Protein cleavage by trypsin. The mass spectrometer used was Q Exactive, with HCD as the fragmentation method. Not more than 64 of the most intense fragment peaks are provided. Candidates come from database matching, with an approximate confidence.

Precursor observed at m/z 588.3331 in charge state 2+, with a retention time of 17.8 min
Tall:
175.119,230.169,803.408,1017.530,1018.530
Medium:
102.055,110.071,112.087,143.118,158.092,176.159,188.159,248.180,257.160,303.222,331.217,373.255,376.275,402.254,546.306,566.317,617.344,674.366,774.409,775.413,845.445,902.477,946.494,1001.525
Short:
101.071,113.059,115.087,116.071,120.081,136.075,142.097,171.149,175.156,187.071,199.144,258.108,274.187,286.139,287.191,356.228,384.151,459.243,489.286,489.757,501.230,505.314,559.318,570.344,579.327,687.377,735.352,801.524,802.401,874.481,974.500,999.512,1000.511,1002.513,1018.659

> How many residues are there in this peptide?
Its length is 10 residues.

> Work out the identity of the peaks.
* 175.119 = y1+ +R
* 274.187 = y2+ +V
* 373.255 = y3+ +V
* 559.318 = y5+ +GE
* 687.377 = y7+ +GA
* 774.409 = y8+ +S
* 845.445 = y9+ +A
* 331.217 = b1+ +[TMT6plex]-T
* 402.254 = b2+ +A
* 489.286 = b3+ +S
* 546.306 = b4+ +G
* 617.344 = b5+ +A
* 674.366 = b6+ +G
* 803.408 = b7+ +E
* 902.477 = b8+ +V
* 158.092 = y1-NH3+
* 257.160 = y2-NH3+
* 356.228 = y3-NH3+
* 303.222 = a1+
* 775.413 = a7+
* 874.481 = a8+
* 579.327 = precursor-H2O++
* 171.149 = internal VV-CO
* 187.071 = internal GE
* 199.144 = internal VV
* 258.108 = internal AGE
* 286.139 = internal GEV
* 102.055 = imm E
* 112.087 = imm R-NH3
* 230.169 = cleaved tag

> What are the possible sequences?
[TMT6plex]-TASGAGEVVR
P(correct): 99%